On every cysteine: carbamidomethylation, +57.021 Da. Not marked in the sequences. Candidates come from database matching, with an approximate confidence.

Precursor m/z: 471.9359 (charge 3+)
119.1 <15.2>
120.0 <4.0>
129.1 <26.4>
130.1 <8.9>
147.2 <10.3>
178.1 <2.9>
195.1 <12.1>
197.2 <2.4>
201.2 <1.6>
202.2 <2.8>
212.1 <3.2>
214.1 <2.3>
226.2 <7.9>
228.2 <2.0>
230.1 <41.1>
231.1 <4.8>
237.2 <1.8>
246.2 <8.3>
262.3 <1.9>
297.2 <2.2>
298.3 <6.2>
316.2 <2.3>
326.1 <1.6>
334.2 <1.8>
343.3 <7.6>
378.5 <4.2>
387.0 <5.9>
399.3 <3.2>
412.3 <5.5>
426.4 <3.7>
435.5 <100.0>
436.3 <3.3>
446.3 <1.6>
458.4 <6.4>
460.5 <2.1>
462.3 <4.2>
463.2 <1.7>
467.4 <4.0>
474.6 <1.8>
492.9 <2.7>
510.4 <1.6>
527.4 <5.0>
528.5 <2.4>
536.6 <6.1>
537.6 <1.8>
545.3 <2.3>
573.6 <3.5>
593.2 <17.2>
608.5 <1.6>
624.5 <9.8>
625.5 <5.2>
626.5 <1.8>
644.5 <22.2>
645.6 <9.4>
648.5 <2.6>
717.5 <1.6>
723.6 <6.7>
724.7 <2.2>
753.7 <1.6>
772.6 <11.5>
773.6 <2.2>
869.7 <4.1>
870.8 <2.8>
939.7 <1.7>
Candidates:
1) TQLSDPKADLVVK	0.99
Molecular formula: C62H108N16O21; Matched intensity: 62%; Cleavages seen: 9 of 12; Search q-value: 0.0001; Taxon: Methylorubrum extorquens; Order not shown by the fragments: T1-Q2, A8-D9, L10-V11
Matched peaks: 435.5 (y8++), 230.1 (b2), 129.1 (y1-H2O), 644.5 (y6), 593.2 (y11++), 772.6 (y7), 147.2 (y1), 645.6 (y6 isotope), 246.2 (y2), 343.3 (b3), 458.4 (y4), 387.0 (y7++), 869.7 (y8), 212.1 (b2-H2O), 870.8 (y8 isotope), 202.2 (a2), 492.9 (y9++), 545.3 (b5), 773.6 (y7 isotope)

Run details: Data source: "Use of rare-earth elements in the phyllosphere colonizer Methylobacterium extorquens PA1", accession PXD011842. Organism of origin: Methylorubrum extorquens PA1. Digestion was done with trypsin. Fragmentation by HCD; spectra measured on Orbitrap Fusion. Fragment tolerance: 0.5 m/z.